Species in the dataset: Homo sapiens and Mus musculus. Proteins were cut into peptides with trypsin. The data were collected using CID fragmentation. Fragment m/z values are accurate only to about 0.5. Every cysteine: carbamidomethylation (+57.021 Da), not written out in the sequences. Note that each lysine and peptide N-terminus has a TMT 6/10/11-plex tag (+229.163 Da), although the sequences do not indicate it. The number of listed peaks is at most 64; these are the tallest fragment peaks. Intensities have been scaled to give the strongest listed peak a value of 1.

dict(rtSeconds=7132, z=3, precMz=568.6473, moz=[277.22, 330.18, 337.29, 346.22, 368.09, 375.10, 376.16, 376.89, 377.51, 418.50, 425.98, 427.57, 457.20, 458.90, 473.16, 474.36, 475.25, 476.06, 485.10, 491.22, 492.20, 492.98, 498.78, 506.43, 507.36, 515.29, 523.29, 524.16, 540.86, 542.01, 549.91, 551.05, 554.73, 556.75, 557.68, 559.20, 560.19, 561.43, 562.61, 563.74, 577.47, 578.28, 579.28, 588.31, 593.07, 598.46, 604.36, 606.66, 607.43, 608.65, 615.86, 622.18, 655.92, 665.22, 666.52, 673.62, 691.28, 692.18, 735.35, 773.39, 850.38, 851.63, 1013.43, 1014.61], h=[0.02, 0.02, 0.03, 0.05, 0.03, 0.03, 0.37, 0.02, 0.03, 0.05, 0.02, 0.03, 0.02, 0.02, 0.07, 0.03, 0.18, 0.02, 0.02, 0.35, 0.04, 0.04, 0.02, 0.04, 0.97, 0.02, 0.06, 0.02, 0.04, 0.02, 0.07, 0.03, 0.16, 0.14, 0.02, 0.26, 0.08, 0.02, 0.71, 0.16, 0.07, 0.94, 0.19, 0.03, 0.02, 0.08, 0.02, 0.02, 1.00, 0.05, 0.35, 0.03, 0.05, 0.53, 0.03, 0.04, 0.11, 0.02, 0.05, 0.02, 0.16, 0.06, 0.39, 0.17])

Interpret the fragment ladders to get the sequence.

Precursor m/z 568.6473, charge 3+, neutral mass 1702.920 Da.

y series, C-terminal end first, starting from the mass of water plus a proton (19.018):
y1 376.16: +357.14 = K(+229.16)
y2 491.22: +115.06 = D
y3 578.28: +87.06 = S
y4 691.28: +113.00 = L/I
The whole peptide (MH+) lies 1012.65 above the last y ion, matching a gap (residues unknown)

Take a proton (1.007) as the start and read the b series from the N-terminus:
b 475.25: +474.24 = a gap that may be M + N, after taking off the terminal +229.16 (this step gives no order)
b 622.18: +146.93 = F
b 735.35: +113.17 = L/I
b 850.38: +115.03 = D
b 1013.43: +163.05 = Y

Partial sequence: [gap 474.24]FLDYLSDK. Leu and Ile weigh the same, so both are written L.

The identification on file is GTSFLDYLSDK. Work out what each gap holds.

[+229.1629]-GTS accounts for the 474.24 gap (calc. 474.264).
Peptide mass: 1702.918 Da (calculated).

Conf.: 99%
Interpreted peaks:
- y1, 376.16
- y2, 491.22
- y3, 578.28
- y4, 691.28
- y4²⁺, 346.22
- b3, 475.25
- b4, 622.18
- b5, 735.35
- b6, 850.38
- b7, 1013.43
- b7²⁺, 507.36
- b9²⁺, 607.43
- b10²⁺, 665.22
- y2-H2O, 473.16
- b8-H2O²⁺, 554.73
- b9-H2O²⁺, 598.46
- precursor-H2O³⁺, 562.61
- y2-H2O+i, 474.36
- b3+i, 476.06
- y2+i, 492.20
- y3+i, 579.28
- y4+i, 692.18
- b7+i, 1014.61